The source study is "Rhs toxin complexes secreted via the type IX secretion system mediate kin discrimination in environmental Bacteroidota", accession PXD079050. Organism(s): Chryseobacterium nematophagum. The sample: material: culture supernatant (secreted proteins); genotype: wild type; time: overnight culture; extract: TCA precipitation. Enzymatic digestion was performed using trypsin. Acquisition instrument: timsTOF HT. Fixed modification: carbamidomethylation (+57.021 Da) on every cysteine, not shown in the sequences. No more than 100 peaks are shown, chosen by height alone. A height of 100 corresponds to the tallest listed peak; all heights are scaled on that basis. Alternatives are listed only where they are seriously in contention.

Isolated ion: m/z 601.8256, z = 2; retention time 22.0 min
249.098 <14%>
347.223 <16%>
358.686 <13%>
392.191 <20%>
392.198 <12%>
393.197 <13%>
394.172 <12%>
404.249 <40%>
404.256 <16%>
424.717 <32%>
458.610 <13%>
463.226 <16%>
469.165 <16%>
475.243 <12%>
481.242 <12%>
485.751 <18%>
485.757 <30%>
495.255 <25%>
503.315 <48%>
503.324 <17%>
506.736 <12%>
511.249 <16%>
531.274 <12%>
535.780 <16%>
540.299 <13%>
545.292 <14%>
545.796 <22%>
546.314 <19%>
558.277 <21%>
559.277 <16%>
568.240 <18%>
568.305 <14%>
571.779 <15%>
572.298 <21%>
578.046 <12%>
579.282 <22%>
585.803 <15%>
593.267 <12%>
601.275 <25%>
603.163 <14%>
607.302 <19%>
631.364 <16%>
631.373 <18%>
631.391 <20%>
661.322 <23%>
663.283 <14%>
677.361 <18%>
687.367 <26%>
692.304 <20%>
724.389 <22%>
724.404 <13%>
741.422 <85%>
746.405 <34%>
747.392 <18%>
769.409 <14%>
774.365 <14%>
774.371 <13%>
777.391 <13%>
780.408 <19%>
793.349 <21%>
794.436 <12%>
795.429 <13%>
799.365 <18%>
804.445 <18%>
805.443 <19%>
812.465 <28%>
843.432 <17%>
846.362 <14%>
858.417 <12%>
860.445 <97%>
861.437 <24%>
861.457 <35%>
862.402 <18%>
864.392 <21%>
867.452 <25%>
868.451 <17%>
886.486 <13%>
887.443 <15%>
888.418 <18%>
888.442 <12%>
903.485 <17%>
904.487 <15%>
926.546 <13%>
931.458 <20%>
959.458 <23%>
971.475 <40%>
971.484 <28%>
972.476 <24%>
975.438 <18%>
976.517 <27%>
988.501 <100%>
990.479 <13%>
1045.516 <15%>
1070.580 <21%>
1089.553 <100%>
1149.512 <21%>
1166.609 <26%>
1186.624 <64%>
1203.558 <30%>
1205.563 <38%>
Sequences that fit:
1) ITQNDQVGSIK (firm)
Modifications: none
Molecular formula: C50H87N15O19
Share of listed intensity explained: 24%
Bond coverage: 8 of 10
Residues whose order the peaks leave open: S9-K11
Annotated peaks:
y3: 347.223
y4: 404.249
y5: 503.315
y6: 631.373
y7: 746.405
y8: 860.445
y9: 988.501
y10: 1089.553
y8-NH3: 843.432
y9-NH3: 971.475
y9-H2O 2+: 485.751
y9-NH3 isotope: 972.476